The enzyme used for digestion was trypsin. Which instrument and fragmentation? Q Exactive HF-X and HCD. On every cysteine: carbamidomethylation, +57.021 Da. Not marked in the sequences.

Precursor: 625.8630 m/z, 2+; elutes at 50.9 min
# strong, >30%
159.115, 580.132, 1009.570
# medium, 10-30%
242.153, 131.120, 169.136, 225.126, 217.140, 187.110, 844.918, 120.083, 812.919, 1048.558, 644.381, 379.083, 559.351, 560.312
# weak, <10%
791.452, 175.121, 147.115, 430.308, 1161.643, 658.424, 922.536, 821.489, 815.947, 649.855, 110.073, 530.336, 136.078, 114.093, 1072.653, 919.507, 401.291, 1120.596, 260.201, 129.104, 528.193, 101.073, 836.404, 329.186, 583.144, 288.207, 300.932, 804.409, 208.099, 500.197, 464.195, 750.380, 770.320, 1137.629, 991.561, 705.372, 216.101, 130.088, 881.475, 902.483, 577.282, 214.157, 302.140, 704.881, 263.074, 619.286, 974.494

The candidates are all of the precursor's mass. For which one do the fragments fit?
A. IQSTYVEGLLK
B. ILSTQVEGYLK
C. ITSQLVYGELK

Choose A, IQSTYVEGLLK. Number of matched b and y ions: 11 for A, 3 for B and 4 for C.

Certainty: 0.99
Fragment assignments:
y9 1009.570
b2 242.153
b2-NH3 225.126
y5 559.351
y10-H2O++ 560.312
y1 147.115
y4 430.308
y6 658.424
y8 922.536
y7 821.489
immonium Y 136.078
y10-NH3 1120.596
y2 260.201
y1-H2O 129.104
immonium Q 101.073
b3 329.186
y10 1137.629
y9-H2O 991.561
y1-NH3 130.088
a2 214.157
b9-NH3 974.494